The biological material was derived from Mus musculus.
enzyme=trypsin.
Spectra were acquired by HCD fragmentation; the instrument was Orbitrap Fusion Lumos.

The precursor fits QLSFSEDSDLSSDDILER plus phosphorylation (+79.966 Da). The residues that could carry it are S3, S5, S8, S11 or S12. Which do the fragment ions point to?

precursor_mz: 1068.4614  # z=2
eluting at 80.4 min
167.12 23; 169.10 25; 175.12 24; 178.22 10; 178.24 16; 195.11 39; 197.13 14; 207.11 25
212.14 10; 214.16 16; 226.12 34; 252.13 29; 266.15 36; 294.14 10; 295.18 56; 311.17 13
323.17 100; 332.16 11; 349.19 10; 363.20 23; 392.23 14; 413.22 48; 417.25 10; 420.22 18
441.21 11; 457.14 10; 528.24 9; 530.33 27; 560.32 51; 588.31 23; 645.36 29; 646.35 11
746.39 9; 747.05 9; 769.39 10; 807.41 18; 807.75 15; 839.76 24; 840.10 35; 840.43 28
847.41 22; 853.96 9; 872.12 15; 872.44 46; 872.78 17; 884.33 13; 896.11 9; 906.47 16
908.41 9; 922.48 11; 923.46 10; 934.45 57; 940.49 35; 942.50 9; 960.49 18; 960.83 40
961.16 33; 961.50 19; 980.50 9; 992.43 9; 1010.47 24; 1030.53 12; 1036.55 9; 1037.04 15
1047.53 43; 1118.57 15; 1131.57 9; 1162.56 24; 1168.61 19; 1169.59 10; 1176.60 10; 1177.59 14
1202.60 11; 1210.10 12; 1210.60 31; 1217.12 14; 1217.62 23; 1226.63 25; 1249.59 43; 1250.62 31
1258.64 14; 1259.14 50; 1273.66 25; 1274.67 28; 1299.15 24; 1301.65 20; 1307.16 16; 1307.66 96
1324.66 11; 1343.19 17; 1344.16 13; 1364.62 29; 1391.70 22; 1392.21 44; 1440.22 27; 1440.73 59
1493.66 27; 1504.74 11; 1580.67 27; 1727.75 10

Position of the modification: S3. Written out: QLS[Phospho]FSEDSDLSSDDILER. Fits S3, not S5: y14 at 1580.67 and y15 at 1727.75. Localization to S3 is in line with y11 at 1249.59, y12 at 1364.62 and y14 at 1580.67; localization to S8 is not. Putting the modification on S3 matches y8 at 934.45, y9 at 1047.53 and y11 at 1249.59; putting it on S11 does not.

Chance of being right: 85%
Peak annotations:
- 175.12: y1
- 417.25: y3
- 530.33: y4
- 645.36: y5
- 847.41: y7
- 934.45: y8
- 1047.53: y9
- 1162.56: y10
- 1249.59: y11
- 1364.62: y12
- 1493.66: y13
- 1580.67: y14
- 1727.75: y15
- 311.17: b3-98
- 214.16: a2